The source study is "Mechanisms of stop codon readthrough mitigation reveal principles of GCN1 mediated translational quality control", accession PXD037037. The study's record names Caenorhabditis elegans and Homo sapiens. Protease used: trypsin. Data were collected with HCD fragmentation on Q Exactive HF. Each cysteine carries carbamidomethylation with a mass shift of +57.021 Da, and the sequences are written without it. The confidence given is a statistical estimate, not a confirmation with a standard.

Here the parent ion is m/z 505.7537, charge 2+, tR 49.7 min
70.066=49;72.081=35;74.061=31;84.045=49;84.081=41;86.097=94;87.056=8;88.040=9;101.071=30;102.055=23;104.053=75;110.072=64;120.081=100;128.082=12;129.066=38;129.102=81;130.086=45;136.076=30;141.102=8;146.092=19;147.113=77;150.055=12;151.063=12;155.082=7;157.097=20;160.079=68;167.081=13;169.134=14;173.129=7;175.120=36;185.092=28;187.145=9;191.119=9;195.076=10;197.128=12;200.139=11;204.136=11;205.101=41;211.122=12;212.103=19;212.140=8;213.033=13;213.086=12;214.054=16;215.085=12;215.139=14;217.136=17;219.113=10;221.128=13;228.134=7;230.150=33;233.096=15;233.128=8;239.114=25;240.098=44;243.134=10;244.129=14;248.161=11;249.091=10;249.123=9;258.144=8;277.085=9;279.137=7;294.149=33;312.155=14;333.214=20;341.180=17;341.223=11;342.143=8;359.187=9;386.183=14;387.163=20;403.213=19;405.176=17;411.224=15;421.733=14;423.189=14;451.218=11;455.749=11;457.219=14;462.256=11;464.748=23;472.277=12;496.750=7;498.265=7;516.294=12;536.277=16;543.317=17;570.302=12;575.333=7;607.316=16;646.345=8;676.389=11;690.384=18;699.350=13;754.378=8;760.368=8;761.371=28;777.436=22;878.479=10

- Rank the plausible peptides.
  1. QQFALEM[+15.9949]K: very strong

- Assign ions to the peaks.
  147.113 y1, 294.149 y2, 423.189 y3, 536.277 y4, 607.316 y5, 754.378 y6, 129.102 y1-H2O, 130.086 y1-NH3, 230.150 y2-CH4SO, 405.176 y3-H2O, 472.277 y4-CH4SO, 543.317 y5-CH4SO, 690.384 y6-CH4SO, 239.114 b2-H2O, 240.098 b2-NH3, 386.183 b3-H2O, 387.163 b3-NH3, 457.219 b4-H2O, 570.302 b5-H2O, 699.350 b6-H2O, 101.071 a1, 496.750 prec-H2O(2+), 84.045 E-H2O immonium, 84.081 K-NH3 immonium, 86.097 L/I immonium, 102.055 E immonium, 104.053 M immonium, 120.081 F immonium

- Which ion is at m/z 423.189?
  m/z 423.189, ion y3, the last 3 residues (EMK), charge 1+.

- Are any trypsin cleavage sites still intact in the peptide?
  None.

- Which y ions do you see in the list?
  y1, y2, y3, y4, y5 and y6.